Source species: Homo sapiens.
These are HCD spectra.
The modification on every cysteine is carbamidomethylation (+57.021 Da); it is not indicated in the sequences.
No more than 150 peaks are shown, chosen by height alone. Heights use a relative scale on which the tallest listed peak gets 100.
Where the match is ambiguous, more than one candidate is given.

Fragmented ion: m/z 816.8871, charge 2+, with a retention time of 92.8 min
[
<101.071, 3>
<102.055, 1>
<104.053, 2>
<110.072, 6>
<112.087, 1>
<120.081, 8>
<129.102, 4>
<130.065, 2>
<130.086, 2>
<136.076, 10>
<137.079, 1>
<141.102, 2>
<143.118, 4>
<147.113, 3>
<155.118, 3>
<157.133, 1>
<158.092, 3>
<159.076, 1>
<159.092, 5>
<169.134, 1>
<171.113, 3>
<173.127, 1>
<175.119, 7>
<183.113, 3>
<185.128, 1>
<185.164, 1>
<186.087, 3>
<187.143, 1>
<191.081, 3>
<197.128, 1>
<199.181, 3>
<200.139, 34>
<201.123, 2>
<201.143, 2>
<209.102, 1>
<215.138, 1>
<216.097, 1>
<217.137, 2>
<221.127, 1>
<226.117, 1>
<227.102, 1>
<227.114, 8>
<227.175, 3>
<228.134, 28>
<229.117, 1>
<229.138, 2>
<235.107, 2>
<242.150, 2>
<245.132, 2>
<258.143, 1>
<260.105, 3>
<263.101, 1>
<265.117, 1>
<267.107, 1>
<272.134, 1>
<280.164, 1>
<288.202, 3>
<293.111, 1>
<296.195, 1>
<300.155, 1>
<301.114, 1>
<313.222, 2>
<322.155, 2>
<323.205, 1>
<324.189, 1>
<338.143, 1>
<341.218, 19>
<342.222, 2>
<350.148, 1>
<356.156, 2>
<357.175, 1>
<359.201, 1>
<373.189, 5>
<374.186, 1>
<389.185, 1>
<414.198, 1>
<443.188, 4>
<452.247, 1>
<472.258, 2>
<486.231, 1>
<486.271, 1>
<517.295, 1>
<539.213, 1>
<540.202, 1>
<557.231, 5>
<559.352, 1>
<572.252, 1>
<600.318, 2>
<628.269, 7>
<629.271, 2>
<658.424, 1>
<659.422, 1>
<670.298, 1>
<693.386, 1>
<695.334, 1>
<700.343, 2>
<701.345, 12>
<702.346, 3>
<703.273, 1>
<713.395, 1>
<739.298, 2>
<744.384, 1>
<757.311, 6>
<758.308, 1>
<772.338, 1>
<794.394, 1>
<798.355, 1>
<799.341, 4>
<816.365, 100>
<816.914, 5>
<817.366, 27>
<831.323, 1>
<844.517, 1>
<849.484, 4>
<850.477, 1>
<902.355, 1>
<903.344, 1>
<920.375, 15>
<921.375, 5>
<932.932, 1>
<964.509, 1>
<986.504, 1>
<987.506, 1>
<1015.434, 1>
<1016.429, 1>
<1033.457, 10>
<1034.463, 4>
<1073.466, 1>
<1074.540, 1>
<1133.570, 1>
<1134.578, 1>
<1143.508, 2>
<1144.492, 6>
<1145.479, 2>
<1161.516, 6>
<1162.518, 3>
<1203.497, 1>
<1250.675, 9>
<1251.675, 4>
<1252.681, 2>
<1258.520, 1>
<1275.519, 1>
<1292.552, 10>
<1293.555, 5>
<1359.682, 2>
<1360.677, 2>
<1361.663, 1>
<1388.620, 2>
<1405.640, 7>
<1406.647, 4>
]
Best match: NILMQLYEANSEHA
Conf.: 0.99
Formula: C70H109N19O24S
Calculated monoisotopic mass: 1631.7614 Da
Precursor mass error: -1.0 ppm
Share of listed intensity explained: 47%
Source protein: SPARC-like protein 1 (SPARCL1, Q14515)
Location: 533-546
Precursor neutral mass: 1631.760 Da
Residues the ladder does not order: N1-I2, H13-A14
Peak assignments:
* 101.071 = imm. Q
* 102.055 = imm. E
* 104.053 = imm. M
* 110.072 = imm. H
* 136.076 = imm. Y
* 137.079 = imm. Y iso1
* 158.092 = internal-AN-CO
* 186.087 = internal-AN
* 199.181 = internal-IL-CO
* 200.139 = a(2)
* 201.143 = a(2) iso1
* 209.102 = y(2)-H2O
* 217.137 = internal-LM-CO
* 227.114 = y(2)
* 227.175 = internal-IL
* 228.134 = b(2)
* 229.138 = b(2) iso1
* 242.150 = internal-QL
* 245.132 = internal-LM
* 260.105 = internal-MQ
* 265.117 = internal-YE-CO
* 267.107 = internal-EH
* 293.111 = internal-YE
* 313.222 = a(3)
* 323.205 = b(3)-H2O
* 324.189 = b(3)-NH3
* 338.143 = y(3)-H2O
* 341.218 = b(3)
* 342.222 = b(3) iso1
* 356.156 = y(3)
* 373.189 = internal-LMQ
* 443.188 = y(4)
* 472.258 = b(4)
* 486.271 = internal-ILMQ
* 540.202 = y(5)-NH3
* 557.231 = y(5)
* 572.252 = y(10)-H2O 2+
* 600.318 = b(5)
* 628.269 = y(6)
* 629.271 = y(6) iso1
* 713.395 = b(6)
* 739.298 = y(7)-H2O
* 757.311 = y(7)
* 758.308 = y(7) iso1
* 902.355 = y(8)-H2O
* 903.344 = y(8)-NH3
* 920.375 = y(8)
* 921.375 = y(8) iso1
* 1033.457 = y(9)
* 1034.463 = y(9) iso1
* 1143.508 = y(10)-H2O
* 1144.492 = y(10)-NH3
* 1161.516 = y(10)
* 1162.518 = y(10) iso1
* 1275.519 = y(11)-NH3
* 1292.552 = y(11)
* 1293.555 = y(11) iso1
* 1388.620 = y(12)-NH3
* 1405.640 = y(12)
* 1406.647 = y(12) iso1